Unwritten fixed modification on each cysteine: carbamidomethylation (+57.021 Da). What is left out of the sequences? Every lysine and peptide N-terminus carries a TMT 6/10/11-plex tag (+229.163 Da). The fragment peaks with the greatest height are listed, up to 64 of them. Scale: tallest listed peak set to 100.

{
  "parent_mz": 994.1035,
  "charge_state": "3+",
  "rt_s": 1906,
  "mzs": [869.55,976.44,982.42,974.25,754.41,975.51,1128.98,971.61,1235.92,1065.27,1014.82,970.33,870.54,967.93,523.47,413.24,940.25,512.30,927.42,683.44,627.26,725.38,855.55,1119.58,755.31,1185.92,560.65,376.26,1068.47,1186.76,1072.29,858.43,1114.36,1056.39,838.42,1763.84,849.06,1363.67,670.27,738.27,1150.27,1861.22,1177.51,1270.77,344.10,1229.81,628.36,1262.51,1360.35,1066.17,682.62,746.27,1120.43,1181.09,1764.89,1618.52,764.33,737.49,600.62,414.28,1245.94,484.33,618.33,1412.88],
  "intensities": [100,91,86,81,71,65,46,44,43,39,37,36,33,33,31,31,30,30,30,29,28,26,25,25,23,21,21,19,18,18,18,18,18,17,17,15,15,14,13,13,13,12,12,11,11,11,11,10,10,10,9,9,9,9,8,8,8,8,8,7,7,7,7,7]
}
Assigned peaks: {"b1": 344.10, "y1": 376.26, "b2-98": 413.24, "b2-98 isotope": 414.28, "b3-98": 512.30, "y2": 523.47, "y7(2+)": 560.65, "b4-98": 627.26, "b4-98 isotope": 628.36, "y3": 683.44, "b4": 725.38, "y10(2+)": 746.27, "y4": 754.41, "y4 isotope": 755.31, "b5": 838.42, "b6-98": 855.55, "y5": 869.55, "y5 isotope": 870.54, "y6": 982.42, "y14(2+)": 1014.82, "b15(2+)": 1056.39, "b16-98(2+)": 1065.27, "b7": 1068.47, "y15(2+)": 1072.29, "b16(2+)": 1114.36, "y7": 1119.58, "y7 isotope": 1120.43, "y16(2+)": 1128.98, "y17(2+)": 1185.92, "b18(2+)": 1229.81, "y18(2+)": 1235.92, "b9-98": 1262.51, "b11": 1618.52, "b13-98": 1763.84, "b13-98 isotope": 1764.89}
ID: NS[Phospho]VDLDDYEEEQDHLDACFK
Confidence in the match: very high
PTMs: phosphorylation on S2
Chemical formula: C118[13C]8H189N28[15N]2O49PS
Calculated mass: 2979.2887 Da
Cleavages seen: 16 of 19
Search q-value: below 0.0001
Protein match: Lysine-specific demethylase PHF2 (PHF2, O75151)
Protein's organism: Homo sapiens
Order not fixed by the main ion series: Y8-E10, Q12-D13

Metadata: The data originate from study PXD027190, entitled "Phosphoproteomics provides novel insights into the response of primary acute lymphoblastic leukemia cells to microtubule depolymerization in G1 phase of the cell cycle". The sample originates from Homo sapiens. Conditions of this sample: strain: ALL-5 primary acute lymphoblastic leukemia cells; material: cells (G1 phase, elutriated); health: acute lymphoblastic leukemia; medium: Iscove's Modified Dulbecco's Medium with supplements; extract: phosphopeptide enriched (TiO2 and Fe-NTA). Digestion enzyme: trypsin. Note that the instrument was Orbitrap Fusion Lumos. Low-resolution MS/MS; allow 0.5 m/z on fragment masses.